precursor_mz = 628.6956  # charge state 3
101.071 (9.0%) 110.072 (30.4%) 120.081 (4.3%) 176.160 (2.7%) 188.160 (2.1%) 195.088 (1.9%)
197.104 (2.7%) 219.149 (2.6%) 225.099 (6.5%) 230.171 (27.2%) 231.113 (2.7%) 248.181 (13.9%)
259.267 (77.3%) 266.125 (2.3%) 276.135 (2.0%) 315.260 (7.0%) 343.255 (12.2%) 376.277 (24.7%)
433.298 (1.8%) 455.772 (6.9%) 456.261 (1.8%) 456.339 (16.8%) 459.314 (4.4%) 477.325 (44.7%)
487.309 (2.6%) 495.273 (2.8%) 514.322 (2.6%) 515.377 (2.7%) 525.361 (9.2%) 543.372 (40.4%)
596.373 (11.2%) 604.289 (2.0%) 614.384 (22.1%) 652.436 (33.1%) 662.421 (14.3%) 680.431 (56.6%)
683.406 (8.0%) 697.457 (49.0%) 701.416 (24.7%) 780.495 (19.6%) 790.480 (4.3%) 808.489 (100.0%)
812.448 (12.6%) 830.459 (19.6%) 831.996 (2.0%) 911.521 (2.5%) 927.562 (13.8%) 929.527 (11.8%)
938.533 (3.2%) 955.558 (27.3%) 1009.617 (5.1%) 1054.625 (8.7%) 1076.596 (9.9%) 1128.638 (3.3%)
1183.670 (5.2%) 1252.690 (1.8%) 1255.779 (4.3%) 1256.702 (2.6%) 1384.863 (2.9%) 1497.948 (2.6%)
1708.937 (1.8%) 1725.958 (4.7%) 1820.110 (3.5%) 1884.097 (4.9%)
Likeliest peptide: [TMT6plex]-ILSHQFVESHTK[TMT6plex]
Posterior probability: 99%
Matched intensity: 76%
Cleavages seen: 11 of 11
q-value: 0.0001
Source protein: Uncharacterized protein YpeP (ypeP, P54164)
Assignments:
101.071 (9.0%)[Q immonium] 110.072 (30.4%)[H immonium] 120.081 (4.3%)[F immonium] 176.160 (2.7%)[?] 188.160 (2.1%)[?] 195.088 (1.9%)[?]
197.104 (2.7%)[internal-SH-CO] 219.149 (2.6%)[?] 225.099 (6.5%)[internal-SH] 230.171 (27.2%)[cleaved tag] 231.113 (2.7%)[?] 248.181 (13.9%)[?]
259.267 (77.3%)[?] 266.125 (2.3%)[internal-HQ] 276.135 (2.0%)[internal-QF] 315.260 (7.0%)[a1] 343.255 (12.2%)[b1] 376.277 (24.7%)[y1]
433.298 (1.8%)[?] 455.772 (6.9%)[?] 456.261 (1.8%)[y6-H2O++] 456.339 (16.8%)[b2] 459.314 (4.4%)[y2-H2O] 477.325 (44.7%)[y2]
487.309 (2.6%)[?] 495.273 (2.8%)[?] 514.322 (2.6%)[?] 515.377 (2.7%)[a3] 525.361 (9.2%)[b3-H2O] 543.372 (40.4%)[b3]
596.373 (11.2%)[y3-H2O] 604.289 (2.0%)[?] 614.384 (22.1%)[y3] 652.436 (33.1%)[a4] 662.421 (14.3%)[b4-H2O] 680.431 (56.6%)[b4]
683.406 (8.0%)[y4-H2O] 697.457 (49.0%)[?] 701.416 (24.7%)[y4] 780.495 (19.6%)[a5] 790.480 (4.3%)[b5-H2O] 808.489 (100.0%)[b5]
812.448 (12.6%)[y5-H2O] 830.459 (19.6%)[y5] 831.996 (2.0%)[?] 911.521 (2.5%)[y6-H2O] 927.562 (13.8%)[a6] 929.527 (11.8%)[y6]
938.533 (3.2%)[b6-NH3] 955.558 (27.3%)[b6] 1009.617 (5.1%)[?] 1054.625 (8.7%)[b7] 1076.596 (9.9%)[y7] 1128.638 (3.3%)[?]
1183.670 (5.2%)[b8] 1252.690 (1.8%)[b9-H2O] 1255.779 (4.3%)[?] 1256.702 (2.6%)[?] 1384.863 (2.9%)[?] 1497.948 (2.6%)[?]
1708.937 (1.8%)[?] 1725.958 (4.7%)[?] 1820.110 (3.5%)[?] 1884.097 (4.9%)[?]

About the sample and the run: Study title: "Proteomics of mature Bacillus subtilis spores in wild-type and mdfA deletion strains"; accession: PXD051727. The sample analysed here came from Bacillus subtilis PY79. Peptides were produced with trypsin as the protease. Which instrument? Orbitrap Fusion.